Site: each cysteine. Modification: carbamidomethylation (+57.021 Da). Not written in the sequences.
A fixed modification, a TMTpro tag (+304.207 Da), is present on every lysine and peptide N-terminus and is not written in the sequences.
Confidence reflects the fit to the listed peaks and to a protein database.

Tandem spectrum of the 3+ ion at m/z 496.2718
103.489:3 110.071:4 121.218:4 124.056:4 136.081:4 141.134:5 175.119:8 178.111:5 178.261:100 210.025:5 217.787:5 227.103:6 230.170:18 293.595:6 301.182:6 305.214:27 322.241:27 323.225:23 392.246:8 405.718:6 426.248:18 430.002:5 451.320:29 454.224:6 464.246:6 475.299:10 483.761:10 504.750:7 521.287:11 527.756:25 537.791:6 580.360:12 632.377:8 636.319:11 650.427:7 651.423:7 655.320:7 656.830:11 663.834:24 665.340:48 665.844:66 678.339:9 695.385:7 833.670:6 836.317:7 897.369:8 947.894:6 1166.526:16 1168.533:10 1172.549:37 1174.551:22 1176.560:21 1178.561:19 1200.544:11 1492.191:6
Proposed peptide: SEDRDEK (highly likely)
PTMs: only the fixed ones; Chemical formula: C49[13C]14H105N13[15N]4O23; Monoisotopic mass: 1485.7920 Da; Bond coverage: 6 of 6; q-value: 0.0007; From protein: Cell division cycle and apoptosis regulator protein 1 (Ccar1, Q8CH18)
Fragment ions:
451.320,y1 +K
580.360,y2 +E
695.385,y3 +D
426.248,y4++ +R
483.761,y5++ +D
392.246,b1 +S
521.287,b2 +E
636.319,b3 +D
454.224,b5++ +RD
305.214,tag ion

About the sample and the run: Organism of origin: Mus musculus. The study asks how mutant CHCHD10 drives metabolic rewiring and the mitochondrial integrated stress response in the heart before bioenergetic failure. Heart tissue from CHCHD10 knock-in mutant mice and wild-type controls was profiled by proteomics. Conditions of this sample: material: heart. Peptides were generated by digestion with trypsin. Instrument: Orbitrap Fusion Lumos (fragmentation by HCD).